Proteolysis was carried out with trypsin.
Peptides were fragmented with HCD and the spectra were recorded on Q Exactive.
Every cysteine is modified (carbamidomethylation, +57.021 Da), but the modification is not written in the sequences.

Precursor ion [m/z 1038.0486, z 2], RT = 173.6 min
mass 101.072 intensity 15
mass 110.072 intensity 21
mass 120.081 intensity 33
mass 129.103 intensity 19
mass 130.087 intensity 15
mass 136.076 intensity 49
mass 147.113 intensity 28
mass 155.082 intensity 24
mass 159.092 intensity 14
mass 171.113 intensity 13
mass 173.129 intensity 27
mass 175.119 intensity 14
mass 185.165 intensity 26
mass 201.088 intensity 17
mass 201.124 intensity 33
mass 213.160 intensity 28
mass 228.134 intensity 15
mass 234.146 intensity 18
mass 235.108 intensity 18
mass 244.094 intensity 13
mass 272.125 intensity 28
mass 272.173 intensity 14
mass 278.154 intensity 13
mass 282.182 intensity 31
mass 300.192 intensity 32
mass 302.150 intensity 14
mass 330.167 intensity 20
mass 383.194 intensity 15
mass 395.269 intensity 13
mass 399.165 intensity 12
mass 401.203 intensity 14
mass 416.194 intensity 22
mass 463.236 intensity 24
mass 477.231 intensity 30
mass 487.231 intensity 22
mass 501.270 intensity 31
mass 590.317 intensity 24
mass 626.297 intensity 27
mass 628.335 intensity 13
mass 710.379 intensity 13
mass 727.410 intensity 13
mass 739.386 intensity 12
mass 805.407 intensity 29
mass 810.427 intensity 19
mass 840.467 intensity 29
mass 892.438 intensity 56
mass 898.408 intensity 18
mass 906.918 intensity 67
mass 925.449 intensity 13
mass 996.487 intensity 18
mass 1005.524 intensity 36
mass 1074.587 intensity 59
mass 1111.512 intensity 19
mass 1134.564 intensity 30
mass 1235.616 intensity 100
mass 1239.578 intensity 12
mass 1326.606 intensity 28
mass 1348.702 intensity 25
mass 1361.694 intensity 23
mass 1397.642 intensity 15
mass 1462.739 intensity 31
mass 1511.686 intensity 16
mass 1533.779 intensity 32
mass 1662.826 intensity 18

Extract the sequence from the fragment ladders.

Since the precursor at m/z 1038.0486 has charge 2+, its neutral mass is 2074.083 Da.

y series, read from the C-terminus, starting from water plus a proton (19.018):
y1 147.113: +128.095 = K
y2 234.146: +87.033 = S
y4 477.231: +243.085 = possibly D + Q, or E + N, or G + W (order not shown)
y5 590.317: +113.086 = L/I
y7 805.407: +215.090 = possibly N + T, or Q + S (order not shown)
y8 892.438: +87.031 = S
y9 1005.524: +113.086 = L/I
y10 1134.564: +129.040 = E
y11 1235.616: +101.052 = T
y12 1348.702: +113.086 = L/I
y13 1462.739: +114.037 = N
y14 1533.779: +71.040 = A
y15 1662.826: +129.047 = E
Step from the final y ion to the whole peptide (MH+): 412.26 = residues not identified by this step

Stepping through the b ions from the N-terminus, beginning from a proton (1.007):
b2 213.160: +212.153 = possibly L/I + V (order not shown)
b3 300.192: +87.032 = S

b 300.192 plus y 1662.826 differs from the neutral mass plus two protons by 113.08 = L/I

Reading, N- to C-terminus: {212.153}SLEANLTELS{215.090}L{243.085}SK (unresolved stretches are given as masses). I and L are not distinguished.

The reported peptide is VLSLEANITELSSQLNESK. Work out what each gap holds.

VL accounts for the 212.153 gap (calc. 212.152).
SQ accounts for the 215.090 gap (calc. 215.091).
NE accounts for the 243.085 gap (calc. 243.086).
The peptide's calculated mass is 2074.079 Da.

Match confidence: almost certain
Interpreted peaks: {"imm(Q)": 101.07, "y1-H2O": 129.10, "y1-NH3": 130.09, "y1": 147.11, "internal-LS-CO": 173.13, "a2": 185.17, "internal-EA": 201.09, "internal-LS": 201.12, "b2": 213.16, "internal-NI": 228.13, "y2": 234.15, "internal-NE": 244.09, "b3-H2O": 282.18, "b3": 300.19, "internal-SLE": 330.17, "b4-H2O": 395.27, "internal-SLEA": 401.20, "y4": 477.23, "y5": 590.32, "b7-NH3": 710.38, "y7": 805.41, "y8": 892.44, "y9": 1005.52, "y10": 1134.56, "y11": 1235.62, "y12": 1348.70, "y13": 1462.74, "y14": 1533.78, "y15": 1662.83}